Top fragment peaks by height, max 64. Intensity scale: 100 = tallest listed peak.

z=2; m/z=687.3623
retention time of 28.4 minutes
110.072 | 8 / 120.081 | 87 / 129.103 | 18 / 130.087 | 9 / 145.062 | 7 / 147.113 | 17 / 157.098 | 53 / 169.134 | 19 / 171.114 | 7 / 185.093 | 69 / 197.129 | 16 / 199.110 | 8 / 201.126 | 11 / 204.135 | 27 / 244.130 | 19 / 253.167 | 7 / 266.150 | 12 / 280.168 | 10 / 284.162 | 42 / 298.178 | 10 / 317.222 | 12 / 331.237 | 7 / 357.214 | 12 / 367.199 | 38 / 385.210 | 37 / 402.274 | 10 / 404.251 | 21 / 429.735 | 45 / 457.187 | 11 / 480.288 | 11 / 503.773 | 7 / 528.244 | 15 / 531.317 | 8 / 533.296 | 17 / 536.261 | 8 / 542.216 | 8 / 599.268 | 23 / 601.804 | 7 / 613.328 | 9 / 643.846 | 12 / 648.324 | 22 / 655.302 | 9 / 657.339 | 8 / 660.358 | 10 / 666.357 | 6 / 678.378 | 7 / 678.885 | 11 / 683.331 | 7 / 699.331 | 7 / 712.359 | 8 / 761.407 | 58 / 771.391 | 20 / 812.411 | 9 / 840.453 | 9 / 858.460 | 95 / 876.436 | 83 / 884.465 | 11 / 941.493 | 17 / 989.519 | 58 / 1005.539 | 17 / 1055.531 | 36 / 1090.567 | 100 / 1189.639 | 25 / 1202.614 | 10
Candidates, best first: {"SPVTIDIDESIGK": "99%"}
Molecular formula: C59H100N14O23
Precursor mass error: +1.1 ppm
Explained intensity: 58%
Bond coverage: 12 of 12
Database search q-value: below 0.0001
Protein: CBS domain-containing protein (MMP1016, Q6LYH5)
Position in protein: 134-146
Taxon: Methanococcus maripaludis
Neutral mass: 1372.710 Da
Peak assignments:
110.072 | 8 = n/a / 120.081 | 87 = n/a / 129.103 | 18 = y1-H2O / 130.087 | 9 = y1-NH3 / 145.062 | 7 = n/a / 147.113 | 17 = y1 / 157.098 | 53 = a2 / 169.134 | 19 = internal-PV-CO / 171.114 | 7 = internal-IG / 185.093 | 69 = b2 / 197.129 | 16 = internal-PV / 199.110 | 8 = n/a / 201.126 | 11 = internal-VT / 204.135 | 27 = y2 / 244.130 | 19 = n/a / 253.167 | 7 = n/a / 266.150 | 12 = b3-H2O / 280.168 | 10 = internal-PVT-H2O / 284.162 | 42 = b3 / 298.178 | 10 = internal-PVT / 317.222 | 12 = y3 / 331.237 | 7 = n/a / 357.214 | 12 = n/a / 367.199 | 38 = b4-H2O / 385.210 | 37 = b4 / 402.274 | 10 = n/a / 404.251 | 21 = y4 / 429.735 | 45 = n/a / 457.187 | 11 = n/a / 480.288 | 11 = b5-H2O / 503.773 | 7 = n/a / 528.244 | 15 = n/a / 531.317 | 8 = n/a / 533.296 | 17 = y5 / 536.261 | 8 = n/a / 542.216 | 8 = n/a / 599.268 | 23 = n/a / 601.804 | 7 = n/a / 613.328 | 9 = b6 / 643.846 | 12 = y12²⁺ / 648.324 | 22 = y6 / 655.302 | 9 = n/a / 657.339 | 8 = n/a / 660.358 | 10 = n/a / 666.357 | 6 = n/a / 678.378 | 7 = n/a / 678.885 | 11 = n/a / 683.331 | 7 = n/a / 699.331 | 7 = n/a / 712.359 | 8 = n/a / 761.407 | 58 = y7 / 771.391 | 20 = n/a / 812.411 | 9 = n/a / 840.453 | 9 = n/a / 858.460 | 95 = n/a / 876.436 | 83 = y8 / 884.465 | 11 = n/a / 941.493 | 17 = n/a / 989.519 | 58 = y9 / 1005.539 | 17 = n/a / 1055.531 | 36 = n/a / 1090.567 | 100 = y10 / 1189.639 | 25 = y11 / 1202.614 | 10 = n/a
Likely also present: SGVLYHNLGNFPTEEAAIK, charge 3, m/z 687.36; its peaks: b2 145.062, b3 244.130, y3 331.237, b4 357.214, y4 402.274, y5 531.317, b6 657.339, y6 660.358, y8 858.460, b8 884.465, b9 941.493, b10 1055.531

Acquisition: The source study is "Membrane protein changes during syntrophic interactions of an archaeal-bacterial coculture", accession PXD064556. The study covers Nitratidesulfovibrio vulgaris str. Hildenborough and Methanococcus maripaludis S2. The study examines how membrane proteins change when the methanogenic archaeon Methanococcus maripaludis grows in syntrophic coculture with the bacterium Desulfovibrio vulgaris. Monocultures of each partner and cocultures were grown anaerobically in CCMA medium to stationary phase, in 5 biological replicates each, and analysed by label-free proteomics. Digestion protease: trypsin. Spectra from Orbitrap Exploris 480, fragmentation method HCD.